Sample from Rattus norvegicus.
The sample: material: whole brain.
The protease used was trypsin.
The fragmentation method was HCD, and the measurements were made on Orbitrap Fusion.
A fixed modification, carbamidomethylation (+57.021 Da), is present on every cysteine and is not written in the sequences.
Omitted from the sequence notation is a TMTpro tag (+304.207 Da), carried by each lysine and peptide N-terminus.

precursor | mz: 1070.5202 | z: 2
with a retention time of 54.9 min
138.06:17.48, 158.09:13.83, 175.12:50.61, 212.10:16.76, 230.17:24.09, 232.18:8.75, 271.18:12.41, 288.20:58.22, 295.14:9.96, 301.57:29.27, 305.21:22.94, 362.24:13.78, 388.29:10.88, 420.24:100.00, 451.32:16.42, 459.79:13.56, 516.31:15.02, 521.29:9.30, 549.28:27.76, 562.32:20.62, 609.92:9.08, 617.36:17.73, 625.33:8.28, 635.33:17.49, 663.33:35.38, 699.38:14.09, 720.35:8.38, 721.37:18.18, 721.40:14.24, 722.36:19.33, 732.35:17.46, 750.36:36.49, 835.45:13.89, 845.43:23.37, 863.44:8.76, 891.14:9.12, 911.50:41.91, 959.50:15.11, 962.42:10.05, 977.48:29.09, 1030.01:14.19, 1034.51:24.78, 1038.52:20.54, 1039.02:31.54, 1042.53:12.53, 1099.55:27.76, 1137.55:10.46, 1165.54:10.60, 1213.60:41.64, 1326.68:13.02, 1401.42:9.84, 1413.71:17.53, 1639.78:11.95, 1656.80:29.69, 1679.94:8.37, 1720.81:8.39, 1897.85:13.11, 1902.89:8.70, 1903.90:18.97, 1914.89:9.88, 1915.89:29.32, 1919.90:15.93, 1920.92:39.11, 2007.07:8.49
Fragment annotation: 175.12 y1 +R; 288.20 y2 +L; 516.31 y4 +VE; 617.36 y5 +T; 959.50 y8 +PNM; 1720.81 y15; 420.24 b1 +D; 549.28 b2 +E; 663.33 b3 +N; 750.36 b4 +S; 863.44 b5 +I; 977.48 b6 +N; 1034.51 b7 +G; 158.09 y1-NH3; 271.18 y2-NH3; 1042.53 y9-CH4SO; 1099.55 y10-CH4SO; 1213.60 y11-CH4SO; 1326.68 y12-CH4SO; 1413.71 y13-CH4SO; 1656.80 y15-CH4SO; 732.35 b4-H2O; 845.43 b5-H2O; 521.29 a2; 635.33 a3; 722.36 a4; 835.45 a5; 1038.52 precursor-CH4SO++; 212.10 internal PN; 305.21 tag ion; 1039.02 precursor-CH4SO++ M+1
Peptide: DENSINGM(+15.99)PNMTVELR, probability 0.75; alternatively DENSINGMPNM(+15.99)TVELR, probability 0.20
The site of the modification is ambiguous.
Protein: Glycogen debranching enzyme (Agl, A6HVA9); Position in protein: 792-807